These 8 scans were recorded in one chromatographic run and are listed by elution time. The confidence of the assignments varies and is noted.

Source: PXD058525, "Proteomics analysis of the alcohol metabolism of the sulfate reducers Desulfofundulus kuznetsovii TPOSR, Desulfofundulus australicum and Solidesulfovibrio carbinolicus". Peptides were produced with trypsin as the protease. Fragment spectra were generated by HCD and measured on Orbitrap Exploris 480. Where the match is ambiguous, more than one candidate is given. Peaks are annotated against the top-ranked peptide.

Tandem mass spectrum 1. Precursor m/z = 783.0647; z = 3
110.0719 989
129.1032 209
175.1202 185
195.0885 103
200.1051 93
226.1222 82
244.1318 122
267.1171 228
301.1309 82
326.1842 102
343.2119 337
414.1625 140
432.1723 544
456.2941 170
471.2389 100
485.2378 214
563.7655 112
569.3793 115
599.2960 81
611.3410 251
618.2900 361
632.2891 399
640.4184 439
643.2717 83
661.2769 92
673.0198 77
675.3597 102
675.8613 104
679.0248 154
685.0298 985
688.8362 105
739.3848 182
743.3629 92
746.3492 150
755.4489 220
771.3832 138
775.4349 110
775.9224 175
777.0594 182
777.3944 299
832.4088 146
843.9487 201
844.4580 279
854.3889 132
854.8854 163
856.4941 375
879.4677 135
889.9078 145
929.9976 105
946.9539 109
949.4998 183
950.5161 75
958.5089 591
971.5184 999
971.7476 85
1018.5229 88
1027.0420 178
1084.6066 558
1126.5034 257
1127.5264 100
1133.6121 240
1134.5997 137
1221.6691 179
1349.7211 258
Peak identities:
- 971.5184: y9
- 110.0719: imm. H
- 685.0298: y20^3+
- 958.5089: y19^2+
- 1084.6066: y10
- 432.1723: b3
- 640.4184: y6
- 632.2891: b12^2+
- 856.4941: y8
- 343.2119: y3
- 777.3944: precursor-NH3^3+
- 844.4580: y16^2+ 13C
- 1349.7211: y13
- 1126.5034: b11
- 611.3410: y11^2+
- 267.1171: a2
- 755.4489: y7
- 843.9487: y16^2+
- 175.1202: y1
- 949.4998: y19-H2O^2+
- 739.3848: y21^3+
- 777.0594: precursor-H2O^3+
- 1221.6691: y11
- 1027.0420: y20^2+
- 456.2941: y4
- 854.8854: b16^2+ 13C
- 746.3492: b14^2+
- 889.9078: b17^2+
- 414.1625: b3-H2O
- 879.4677: y17^2+
- 854.3889: b16^2+
- 569.3793: y5
- 563.7655: b11^2+
- 775.4349: y15^2+
- 688.8362: b13^2+
- 929.9976: y18^2+
- 675.8613: y13^2+ 13C
- 195.0885: internal-HG
- 326.1842: y3-NH3
- 675.3597: y13^2+
- 661.2769: b6
- 1018.5229: y20-NH3^2+
- 643.2717: b6-H2O
- 301.1309: internal-YH
Best hit: MYHGTAHTVGAHIDTDAIIPAR - 0.99
PTMs: none; Formula: C102H159N31O31S

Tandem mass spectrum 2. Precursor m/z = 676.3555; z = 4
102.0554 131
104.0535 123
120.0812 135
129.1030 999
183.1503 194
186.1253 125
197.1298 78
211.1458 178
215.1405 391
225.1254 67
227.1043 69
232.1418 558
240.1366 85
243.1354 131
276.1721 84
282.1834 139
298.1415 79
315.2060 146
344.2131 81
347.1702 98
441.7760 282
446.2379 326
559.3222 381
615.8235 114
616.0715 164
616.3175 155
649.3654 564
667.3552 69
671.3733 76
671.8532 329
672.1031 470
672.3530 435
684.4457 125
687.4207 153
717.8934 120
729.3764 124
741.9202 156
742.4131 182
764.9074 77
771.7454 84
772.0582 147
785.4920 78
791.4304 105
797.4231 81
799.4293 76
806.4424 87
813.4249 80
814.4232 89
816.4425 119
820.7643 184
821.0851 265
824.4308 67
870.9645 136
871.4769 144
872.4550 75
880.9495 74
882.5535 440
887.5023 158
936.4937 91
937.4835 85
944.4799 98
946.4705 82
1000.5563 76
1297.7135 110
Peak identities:
- 649.3654: y12^2+
- 232.1418: y2
- 672.1031: precursor-NH3^4+
- 672.3530: precursor-NH3^4+ 13C
- 215.1405: a2
- 559.3222: y5
- 671.8532: precursor-H2O^4+
- 446.2379: y4
- 820.7643: y22^3+
- 616.0715: y22^4+ 13C
- 887.5023: y8
- 741.9202: y14^2+
- 616.3175: y22^4+ 13C2
- 687.4207: y6
- 870.9645: y16^2+
- 120.0812: imm. F
- 243.1354: b2
- 102.0554: a1
- 186.1253: internal-GK
- 104.0535: imm. M
- 615.8235: y22^4+
- 1297.7135: y12
- 944.4799: b8-H2O
- 347.1702: y3
- 936.4937: y17^2+
- 814.4232: b7-NH3
- 806.4424: y15^2+
- 771.7454: y21^3+
- 276.1721: internal-FK
- 344.2131: y6^2+
- 813.4249: b7-H2O
- 298.1415: internal-PEA
- 799.4293: y7-NH3
- 227.1043: internal-PE
- 824.4308: b22^3+
- 225.1254: b2-H2O
Best hit: EIFKNQAMEEGKPEAIAEKIVDGR - 0.99
PTMs: none; Formula: C117H192N32O39S

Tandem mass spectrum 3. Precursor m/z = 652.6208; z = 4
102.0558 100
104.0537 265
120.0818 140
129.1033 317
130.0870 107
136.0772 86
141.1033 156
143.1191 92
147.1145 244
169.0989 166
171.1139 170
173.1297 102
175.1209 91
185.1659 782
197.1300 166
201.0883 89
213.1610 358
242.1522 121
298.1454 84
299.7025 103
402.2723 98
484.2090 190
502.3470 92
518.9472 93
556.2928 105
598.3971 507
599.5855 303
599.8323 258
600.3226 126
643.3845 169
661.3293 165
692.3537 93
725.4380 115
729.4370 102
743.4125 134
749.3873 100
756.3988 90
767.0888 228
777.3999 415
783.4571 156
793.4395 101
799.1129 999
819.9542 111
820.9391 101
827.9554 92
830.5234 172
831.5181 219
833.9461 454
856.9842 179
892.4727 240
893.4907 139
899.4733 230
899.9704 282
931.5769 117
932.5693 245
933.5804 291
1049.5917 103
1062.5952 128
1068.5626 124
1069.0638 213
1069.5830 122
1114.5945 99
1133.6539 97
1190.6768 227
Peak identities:
- 799.1129: y22^3+
- 185.1659: a2
- 598.3971: y6
- 213.1610: b2
- 129.1033: y1-H2O
- 599.5855: y22^4+
- 104.0537: imm. M
- 599.8323: y22^4+ 13C
- 147.1145: y1
- 484.2090: internal-PAEAD
- 856.9842: y15^2+
- 783.4571: y14^2+
- 120.0818: imm. F
- 242.1522: internal-VAA
- 130.0870: y1-NH3
- 299.7025: y6^2+
- 1049.5917: y19^2+
- 729.4370: y7
- 102.0558: imm. E
- 402.2723: y4
- 136.0772: imm. Y
Best hit: LVPAEADKAFHRPYLGIMPVAALK - 0.90
PTMs: none; Formula: C122H195N31O30S

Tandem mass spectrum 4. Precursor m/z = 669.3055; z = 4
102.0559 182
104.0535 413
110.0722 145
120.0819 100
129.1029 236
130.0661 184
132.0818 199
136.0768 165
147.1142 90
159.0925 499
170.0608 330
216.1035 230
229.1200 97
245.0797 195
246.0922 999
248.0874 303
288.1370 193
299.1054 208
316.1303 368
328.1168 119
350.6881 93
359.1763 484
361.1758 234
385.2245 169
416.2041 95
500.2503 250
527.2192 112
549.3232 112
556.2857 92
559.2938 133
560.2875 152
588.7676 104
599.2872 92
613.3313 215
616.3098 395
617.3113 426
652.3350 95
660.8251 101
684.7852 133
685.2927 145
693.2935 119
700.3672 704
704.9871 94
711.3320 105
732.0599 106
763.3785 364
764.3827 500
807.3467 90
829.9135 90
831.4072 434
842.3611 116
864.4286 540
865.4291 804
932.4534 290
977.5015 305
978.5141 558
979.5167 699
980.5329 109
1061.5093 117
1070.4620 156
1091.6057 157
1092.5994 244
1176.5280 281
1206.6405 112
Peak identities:
- 700.3672: y6
- 159.0925: imm. W
- 831.4072: y7
- 104.0535: imm. M
- 316.1303: b2
- 932.4534: y8
- 1176.5280: y10
- 500.2503: y4
- 129.1029: y1-H2O
- 613.3313: y5
- 288.1370: a2
- 102.0559: imm. E
- 385.2245: y3
- 136.0768: imm. Y
- 110.0722: imm. H
- 685.2927: b12-NH3^2+ 13C
- 684.7852: b12-NH3^2+
- 693.2935: b12^2+
- 1061.5093: y9
- 588.7676: y10^2+
- 416.2041: y7^2+
- 350.6881: y6^2+
- 147.1142: y1
- 807.3467: b14^2+
Best hit: WEIDPSHAYNDGIDETMSIDHTK - 0.99
PTMs: none; Formula: C115H168N30O42S
Probably co-isolated: MNILTFGPNGSGK (2+, m/z 668.34): b2 246.0922, b3 359.1763, y7 616.3098, y8 763.3785, y9 864.4286

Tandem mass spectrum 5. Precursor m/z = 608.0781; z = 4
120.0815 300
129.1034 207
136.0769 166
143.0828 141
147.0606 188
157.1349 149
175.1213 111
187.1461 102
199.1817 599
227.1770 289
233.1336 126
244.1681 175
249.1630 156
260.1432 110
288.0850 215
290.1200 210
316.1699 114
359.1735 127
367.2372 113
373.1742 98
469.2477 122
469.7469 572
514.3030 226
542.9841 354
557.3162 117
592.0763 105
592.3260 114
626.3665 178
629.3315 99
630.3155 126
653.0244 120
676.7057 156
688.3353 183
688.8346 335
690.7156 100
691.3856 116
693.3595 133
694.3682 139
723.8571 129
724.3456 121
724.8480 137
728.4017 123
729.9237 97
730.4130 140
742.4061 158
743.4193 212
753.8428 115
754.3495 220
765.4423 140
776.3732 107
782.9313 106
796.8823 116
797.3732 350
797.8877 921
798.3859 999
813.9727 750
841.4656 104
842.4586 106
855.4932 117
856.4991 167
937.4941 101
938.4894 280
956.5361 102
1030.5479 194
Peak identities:
- 813.9727: y16^2+
- 542.9841: y16^3+
- 120.0815: imm. F
- 290.1200: b3
- 129.1034: y1-H2O
- 244.1681: y2
- 143.0828: b2
- 765.4423: y15^2+
- 592.3260: precursor-CH4SO^4+ 13C
- 592.0763: precursor-CH4SO^4+
- 956.5361: y19^2+
- 729.9237: y14^2+
Best hit: AAM(+15.99)LDGDLPAFLKGVESGKTPAPK - 0.90
PTMs: oxidation on M3; Formula: C108H177N27O34S

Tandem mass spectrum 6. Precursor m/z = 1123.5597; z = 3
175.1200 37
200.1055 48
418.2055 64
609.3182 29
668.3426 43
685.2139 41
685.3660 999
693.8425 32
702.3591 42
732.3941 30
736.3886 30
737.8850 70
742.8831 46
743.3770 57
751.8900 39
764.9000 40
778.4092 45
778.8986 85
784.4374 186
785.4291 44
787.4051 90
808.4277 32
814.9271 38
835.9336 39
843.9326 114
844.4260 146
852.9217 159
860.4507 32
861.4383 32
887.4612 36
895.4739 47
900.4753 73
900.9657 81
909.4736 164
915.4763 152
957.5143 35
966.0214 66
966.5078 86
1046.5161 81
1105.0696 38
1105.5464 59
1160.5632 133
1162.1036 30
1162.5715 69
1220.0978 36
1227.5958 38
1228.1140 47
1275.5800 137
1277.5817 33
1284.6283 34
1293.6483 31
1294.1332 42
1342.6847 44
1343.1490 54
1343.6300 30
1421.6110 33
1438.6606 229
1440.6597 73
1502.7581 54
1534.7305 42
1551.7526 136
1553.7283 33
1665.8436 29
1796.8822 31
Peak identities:
- 685.3660: y6
- 1438.6606: y12
- 784.4374: y7
- 909.4736: b16^2+
- 852.9217: b15^2+
- 915.4763: y8
- 844.4260: b15-NH3^2+
- 1275.5800: y11
- 1551.7526: y13
- 1160.5632: y10
- 843.9326: b15-H2O^2+
- 787.4051: b14^2+
- 778.8986: b14-NH3^2+
- 1046.5161: y9
- 900.9657: b16-NH3^2+
- 900.4753: b16-H2O^2+
- 966.0214: b17^2+
- 418.2055: y3
- 743.3770: b13-NH3^2+
- 1502.7581: b13
- 200.1055: b2
- 742.8831: b13-H2O^2+
- 778.4092: b14-H2O^2+
- 668.3426: y6-NH3
- 1534.7305: y13-NH3
- 702.3591: b12^2+
- 751.8900: b13^2+
- 1227.5958: b21^2+
- 1105.0696: b19^2+
- 175.1200: y1
- 957.5143: b17-NH3^2+
- 1284.6283: b22-NH3^2+
- 1421.6110: y12-NH3
- 861.4383: b7
- 693.8425: b12-NH3^2+
- 1162.1036: b20^2+
- 732.3941: b6
- 609.3182: b10^2+
Best hit: QANYVREKLDDAVAMIIYDNMMVPGINER - 0.98
PTMs: none; Formula: C145H234N40O46S3

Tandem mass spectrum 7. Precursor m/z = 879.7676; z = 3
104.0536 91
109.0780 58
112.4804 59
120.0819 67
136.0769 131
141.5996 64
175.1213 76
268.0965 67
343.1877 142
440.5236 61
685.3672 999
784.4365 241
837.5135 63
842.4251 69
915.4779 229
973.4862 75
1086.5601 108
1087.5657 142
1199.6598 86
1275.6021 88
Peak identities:
- 685.3672: y6
- 784.4365: y7
- 915.4779: y8
- 1087.5657: b10 13C
- 343.1877: y6^2+
- 136.0769: imm. Y
- 1086.5601: b10
- 104.0536: imm. M
- 1275.6021: y11
- 175.1213: y1
- 842.4251: b8
Best hit: EKLDDAVAMIIYDNMMVPGINER - 0.90
PTMs: none; Formula: C113H185N29O37S3

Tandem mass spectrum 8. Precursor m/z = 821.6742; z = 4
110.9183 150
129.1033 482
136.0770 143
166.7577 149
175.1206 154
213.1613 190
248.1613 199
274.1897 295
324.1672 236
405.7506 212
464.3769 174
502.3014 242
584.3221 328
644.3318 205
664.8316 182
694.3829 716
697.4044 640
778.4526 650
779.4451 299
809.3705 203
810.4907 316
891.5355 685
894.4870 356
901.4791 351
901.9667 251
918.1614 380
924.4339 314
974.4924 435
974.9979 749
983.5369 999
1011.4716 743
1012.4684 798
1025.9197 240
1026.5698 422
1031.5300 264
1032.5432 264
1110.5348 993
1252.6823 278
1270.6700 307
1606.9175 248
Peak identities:
- 1110.5348: y10
- 1012.4684: y9 13C
- 974.9979: b17^2+ 13C
- 1011.4716: y9
- 694.3829: y6
- 697.4044: b6
- 129.1033: y1-H2O
- 974.4924: b17^2+
- 1026.5698: b9
- 584.3221: b5
- 810.4907: b7
- 924.4339: y8
- 1252.6823: b11-H2O
- 324.1672: b3
- 405.7506: b7^2+
- 248.1613: y2
- 213.1613: internal-IV
- 136.0770: imm. Y
Best hit: HSVFLLLTDIMKEGSEM(+15.99)LIVSDDPSYVTK - 0.55; alternatively HSVFLLLTDIM(+15.99)KEGSEMLIVSDDPSYVTK - 0.35